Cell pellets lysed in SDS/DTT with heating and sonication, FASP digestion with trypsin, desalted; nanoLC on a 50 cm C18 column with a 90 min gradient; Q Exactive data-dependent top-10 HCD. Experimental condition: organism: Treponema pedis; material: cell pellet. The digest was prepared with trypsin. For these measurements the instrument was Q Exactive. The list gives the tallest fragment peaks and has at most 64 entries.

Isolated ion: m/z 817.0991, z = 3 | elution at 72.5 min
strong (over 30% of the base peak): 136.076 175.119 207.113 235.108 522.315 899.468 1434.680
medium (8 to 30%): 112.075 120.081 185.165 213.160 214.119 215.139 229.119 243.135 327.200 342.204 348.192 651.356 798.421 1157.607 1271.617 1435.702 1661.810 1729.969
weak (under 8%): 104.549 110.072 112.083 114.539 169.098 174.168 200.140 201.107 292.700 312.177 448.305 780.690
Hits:
#1 YALVEIVNLYDSGLTFEPIHR (very high)
Molecular formula: C114H173N27O33
Mass error: +2.7 ppm
Matched intensity: 87%
Bonds covered: 11 of 20
Precursor neutral mass: 2448.275 Da
Order not fixed by the main ion series: Y1-A2, V4-V7, N8-L9, D11-L14, P18-I19
Matched peaks:
imm. Y	136.076
b2	235.108
y4	522.315
y7	899.468
y1	175.119
a2	207.113
y12	1434.680
y11	1271.617
imm. F	120.081
y6	798.421
b3	348.192
internal LV-CO	185.165
internal LV	213.160
internal LVE	342.204
internal IVN	327.200
internal EI	243.135
internal VN	214.119
y14	1661.810
y5	651.356
internal VE	229.119
internal LT	215.139
imm. H	110.072
y2	312.177